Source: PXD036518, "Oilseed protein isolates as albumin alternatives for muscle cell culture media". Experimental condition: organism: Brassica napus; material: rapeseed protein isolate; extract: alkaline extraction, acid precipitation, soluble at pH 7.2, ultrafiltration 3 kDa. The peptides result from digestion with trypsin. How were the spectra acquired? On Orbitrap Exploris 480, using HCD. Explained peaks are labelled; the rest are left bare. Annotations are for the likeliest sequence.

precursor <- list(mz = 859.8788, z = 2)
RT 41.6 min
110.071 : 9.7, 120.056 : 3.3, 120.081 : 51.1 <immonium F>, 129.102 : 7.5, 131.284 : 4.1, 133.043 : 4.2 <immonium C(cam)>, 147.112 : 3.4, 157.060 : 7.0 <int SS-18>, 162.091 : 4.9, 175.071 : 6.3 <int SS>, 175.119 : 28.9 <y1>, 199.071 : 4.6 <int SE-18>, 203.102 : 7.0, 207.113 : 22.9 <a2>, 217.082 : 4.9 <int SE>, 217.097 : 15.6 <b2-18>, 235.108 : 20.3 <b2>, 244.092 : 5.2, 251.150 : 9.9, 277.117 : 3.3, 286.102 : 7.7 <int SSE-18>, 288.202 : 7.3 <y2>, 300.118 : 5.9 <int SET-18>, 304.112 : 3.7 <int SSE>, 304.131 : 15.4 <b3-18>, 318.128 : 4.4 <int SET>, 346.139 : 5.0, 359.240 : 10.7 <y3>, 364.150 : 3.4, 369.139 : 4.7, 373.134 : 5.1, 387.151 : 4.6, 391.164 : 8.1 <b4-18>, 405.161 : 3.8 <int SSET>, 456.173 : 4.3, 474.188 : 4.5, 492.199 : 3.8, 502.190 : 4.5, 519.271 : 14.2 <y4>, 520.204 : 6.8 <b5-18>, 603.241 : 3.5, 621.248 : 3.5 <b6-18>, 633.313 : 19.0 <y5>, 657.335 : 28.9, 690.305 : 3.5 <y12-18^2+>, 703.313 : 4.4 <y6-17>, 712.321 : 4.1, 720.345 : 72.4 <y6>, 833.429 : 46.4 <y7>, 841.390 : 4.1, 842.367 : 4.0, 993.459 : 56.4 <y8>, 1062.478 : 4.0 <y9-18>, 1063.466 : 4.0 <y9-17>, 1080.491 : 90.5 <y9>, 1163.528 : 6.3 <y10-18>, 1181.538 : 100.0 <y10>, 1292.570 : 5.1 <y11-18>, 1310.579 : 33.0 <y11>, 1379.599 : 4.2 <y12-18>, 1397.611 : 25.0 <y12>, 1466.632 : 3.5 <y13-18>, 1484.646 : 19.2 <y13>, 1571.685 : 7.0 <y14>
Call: FSSSETSC(cam)LSNC(cam)ALR, 99%
Modifications: carbamidomethylation on C8 and carbamidomethylation on C12 | Monoisotopic mass: 1717.7400 Da | Mass error: +1.8 ppm | Intensity explained: 84% | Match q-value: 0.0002 | Order taken from the database: none